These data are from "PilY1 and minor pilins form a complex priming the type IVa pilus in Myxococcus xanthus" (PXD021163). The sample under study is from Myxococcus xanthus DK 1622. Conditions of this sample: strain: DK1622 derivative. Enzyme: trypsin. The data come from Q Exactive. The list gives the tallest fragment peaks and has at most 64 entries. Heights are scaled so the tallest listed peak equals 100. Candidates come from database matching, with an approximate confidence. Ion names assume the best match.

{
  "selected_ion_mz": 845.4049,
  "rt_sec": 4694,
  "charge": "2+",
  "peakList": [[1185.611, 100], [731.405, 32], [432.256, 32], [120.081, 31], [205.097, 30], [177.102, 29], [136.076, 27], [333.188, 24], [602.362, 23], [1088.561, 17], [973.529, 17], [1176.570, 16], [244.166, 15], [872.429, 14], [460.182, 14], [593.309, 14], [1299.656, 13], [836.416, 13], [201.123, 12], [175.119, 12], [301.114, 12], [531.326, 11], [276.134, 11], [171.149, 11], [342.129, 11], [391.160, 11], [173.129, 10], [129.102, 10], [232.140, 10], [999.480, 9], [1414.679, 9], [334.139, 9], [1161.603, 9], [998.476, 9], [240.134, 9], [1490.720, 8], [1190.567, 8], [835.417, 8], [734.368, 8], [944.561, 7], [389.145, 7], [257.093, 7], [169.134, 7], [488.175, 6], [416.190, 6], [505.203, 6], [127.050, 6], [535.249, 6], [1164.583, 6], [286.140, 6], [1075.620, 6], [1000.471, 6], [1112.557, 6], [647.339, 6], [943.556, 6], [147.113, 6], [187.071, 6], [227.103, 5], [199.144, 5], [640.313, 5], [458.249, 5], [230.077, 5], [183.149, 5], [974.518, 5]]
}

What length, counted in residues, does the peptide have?
Number of residues: 16.

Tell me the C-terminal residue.
Arginine, R.

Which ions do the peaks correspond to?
{"y1+ +R": 175.119, "y2+ +G": 232.140, "y3+ +T": 333.188, "y4+ +V": 432.256, "y5+ +V": 531.326, "y6+ +A": 602.362, "y7+ +E": 731.405, "y9+ +EL": 973.529, "y10+ +D": 1088.561, "y11+ +P": 1185.611, "y11++": 593.309, "y12+ +N": 1299.656, "y13+ +D": 1414.679, "b2+ +GF": 205.097, "b3+ +A": 276.134, "b4+ +D": 391.160, "b5+ +N": 505.203, "b5-NH3+": 488.175, "a2+": 177.102, "internal-VV-CO": 171.149, "internal-AD": 187.071, "internal-VV": 199.144, "internal-DN": 230.077, "internal-ADN": 301.114, "internal-FAD": 334.139, "internal-PDE": 342.129, "F immonium": 120.081}

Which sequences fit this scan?
GFADNPDELEAVVTGR
Conf.: 99%
Other possibilities: none close
Another precursor seems to contribute: LSGFSSEPLPPHGAGDHDLAYILYTSGSTGTPK [z=4] - y1+ 147.113, b2+ 201.123, y2+ 244.166, y7+ 647.339, y8+ 734.368, y9+ 835.417, y10+ 998.476, b11+ 1112.557